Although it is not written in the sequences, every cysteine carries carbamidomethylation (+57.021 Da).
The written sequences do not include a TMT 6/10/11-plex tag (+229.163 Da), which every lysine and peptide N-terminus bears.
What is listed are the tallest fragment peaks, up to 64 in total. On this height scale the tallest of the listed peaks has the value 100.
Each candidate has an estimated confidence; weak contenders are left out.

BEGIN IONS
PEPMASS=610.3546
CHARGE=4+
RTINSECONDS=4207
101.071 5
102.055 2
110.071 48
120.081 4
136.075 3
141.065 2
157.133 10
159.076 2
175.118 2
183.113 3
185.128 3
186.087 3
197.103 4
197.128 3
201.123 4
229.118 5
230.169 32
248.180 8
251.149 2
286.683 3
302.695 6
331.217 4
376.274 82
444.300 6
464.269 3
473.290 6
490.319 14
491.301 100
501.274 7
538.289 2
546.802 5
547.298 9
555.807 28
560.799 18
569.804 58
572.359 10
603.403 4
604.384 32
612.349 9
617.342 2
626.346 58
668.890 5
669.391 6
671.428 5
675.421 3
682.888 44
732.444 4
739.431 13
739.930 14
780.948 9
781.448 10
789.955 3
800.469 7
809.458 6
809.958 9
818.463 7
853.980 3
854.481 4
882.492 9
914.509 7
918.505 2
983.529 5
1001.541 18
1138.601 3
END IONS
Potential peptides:
1. TIQVENSHLILTGAGALN(+0.98)K, 98%
Modifications: deamidation on N18
Monoisotopic mass: 2437.3946 Da
Mass error: -2.2 ppm
Explained intensity: 85%
Cleavages seen: 18 of 18
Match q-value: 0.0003
From protein: Acetyl-CoA carboxylase 1 (Acaca, Q5SWU9)
Residues: 1837-1855
Organism: Mus musculus
Precursor neutral mass: 2437.389 Da
Residues whose order the peaks leave open: none
Assigned peaks: 101.071 imm(Q); 102.055 imm(E); 110.071 imm(H); 141.065 int TG-H2O; 157.133 int AL-CO; 159.076 int TG; 185.128 int AL; 186.087 int GAG; 201.123 int VE-CO; 229.118 int VE; 230.169 cleaved tag; 251.149 int HL; 302.695 y3++; 331.217 b1; 376.274 y1; 444.300 b2; 473.290 y2-H2O; 491.301 y2; 560.799 b8-H2O++; 569.804 b8++; 572.359 b3; 604.384 y3; 617.342 b9-H2O++; 626.346 b9++; 671.428 b4; 675.421 y4; 682.888 b10++; 732.444 y5; 739.431 b11++; 739.930 b11++ 13C; 780.948 b12-H2O++; 781.448 b12-H2O++ 13C; 789.955 b12++; 800.469 b5; 809.458 b13-H2O++; 809.958 b13-NH3++; 818.463 b13++; 853.980 b14++; 854.481 b14++ 13C; 882.492 b15++; 914.509 b6; 983.529 b7-H2O; 1001.541 b7; 1138.601 b8

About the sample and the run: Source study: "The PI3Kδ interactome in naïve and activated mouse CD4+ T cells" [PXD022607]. Species sampled: Mus musculus. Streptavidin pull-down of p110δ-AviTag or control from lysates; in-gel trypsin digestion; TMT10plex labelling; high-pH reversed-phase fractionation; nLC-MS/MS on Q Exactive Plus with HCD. Experimental condition: material: CD4+ T cell blasts; extract: streptavidin affinity purification; mixed: p110δ-AviTag vs control pull-down, unstimulated vs TCR-stimulated. The protein sample was treated with trypsin for digestion. Spectra were recorded on Q Exactive Plus using HCD fragmentation.